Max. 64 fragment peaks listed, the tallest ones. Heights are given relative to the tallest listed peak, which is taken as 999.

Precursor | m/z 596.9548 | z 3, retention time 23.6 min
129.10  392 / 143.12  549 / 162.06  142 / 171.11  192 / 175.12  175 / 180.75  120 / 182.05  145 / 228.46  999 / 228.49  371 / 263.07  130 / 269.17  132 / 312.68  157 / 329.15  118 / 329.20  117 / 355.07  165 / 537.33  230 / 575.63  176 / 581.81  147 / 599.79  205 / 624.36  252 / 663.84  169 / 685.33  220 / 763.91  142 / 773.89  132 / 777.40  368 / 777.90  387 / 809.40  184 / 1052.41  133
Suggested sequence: DM(+15.99)SLKDSGSDLSHRPK, probability 90%
Calculated mass: 1787.8472 Da | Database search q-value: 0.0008 | Source protein: Histone acetyltransferase KAT7 (KAT7, O95251) | Measured neutral mass: 1787.843 Da | Stretches of unproven order: D1-M2, S3-L4, D6-D10, H13-K16
What each peak is:
129.10  y1-H2O
263.07  b2
269.17  y4²⁺
312.68  y5²⁺
537.33  y4
575.63  parent-CH4SO³⁺
599.79  y11²⁺
624.36  y5
663.84  y12²⁺
763.91  y14²⁺
1052.41  b10

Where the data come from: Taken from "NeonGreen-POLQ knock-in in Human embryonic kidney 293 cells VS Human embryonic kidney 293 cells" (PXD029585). Sample species: Homo sapiens. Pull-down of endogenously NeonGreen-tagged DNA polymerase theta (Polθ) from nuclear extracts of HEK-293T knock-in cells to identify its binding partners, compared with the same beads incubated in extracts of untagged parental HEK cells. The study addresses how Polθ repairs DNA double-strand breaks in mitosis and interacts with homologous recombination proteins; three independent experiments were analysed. The sample: strain: HEK-293T; material: nuclear extract; extract: mNeonGreen-Trap immunoprecipitation. Digestion enzyme: trypsin. Spectra were acquired by HCD fragmentation; the instrument was Orbitrap Exploris 480.